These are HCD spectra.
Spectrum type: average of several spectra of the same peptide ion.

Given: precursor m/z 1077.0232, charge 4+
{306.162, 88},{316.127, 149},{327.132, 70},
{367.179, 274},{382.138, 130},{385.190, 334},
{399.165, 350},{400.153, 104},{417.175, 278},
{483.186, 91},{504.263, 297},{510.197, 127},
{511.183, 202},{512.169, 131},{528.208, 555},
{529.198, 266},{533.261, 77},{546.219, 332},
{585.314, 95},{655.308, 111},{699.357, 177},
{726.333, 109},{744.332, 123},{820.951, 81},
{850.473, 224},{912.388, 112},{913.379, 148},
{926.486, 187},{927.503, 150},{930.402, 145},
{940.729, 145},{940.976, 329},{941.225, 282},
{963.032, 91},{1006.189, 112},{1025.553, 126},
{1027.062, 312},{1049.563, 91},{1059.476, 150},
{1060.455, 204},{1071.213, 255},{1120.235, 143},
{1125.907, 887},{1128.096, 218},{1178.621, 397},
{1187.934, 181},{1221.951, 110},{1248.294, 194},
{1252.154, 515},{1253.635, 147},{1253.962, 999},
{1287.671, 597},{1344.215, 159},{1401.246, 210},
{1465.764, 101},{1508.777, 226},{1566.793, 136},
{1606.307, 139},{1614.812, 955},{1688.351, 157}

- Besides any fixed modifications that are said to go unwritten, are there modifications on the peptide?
  No, there is none to report.

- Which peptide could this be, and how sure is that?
  SNNTEPTWFPDSQNLAFTSDQAGRPQVYKVNINGGAPQR [secure, 99%]

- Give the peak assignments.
  1253.962	y34+++
1614.812	y30++
1125.907	y31+++
1287.671	y24++
528.208	b5-H2O
1252.154	y23++
1178.621	y22++
399.165	b4-H2O
385.190	int(PTW)
546.219	b5
1027.062	y19++
417.175	b4
367.179	int(PTW-H2O)
529.198	b5-NH3
1508.777	y28++
1128.096	y21++
1401.246	y26++
926.486	y9
1187.934	y32+++
699.357	y7
1344.215	y25++
1688.351	y31++
927.503	y9 13C
316.127	b3
913.379	b8-NH3
930.402	b8
1606.307	y30-NH3++
1025.553	y10
744.332	int(PTWFPD)
912.388	b8-H2O
1006.189	y28+++
655.308	int(PDSQNL)
400.153	b4-NH3
585.314	y6
963.032	y18++
820.951	y15++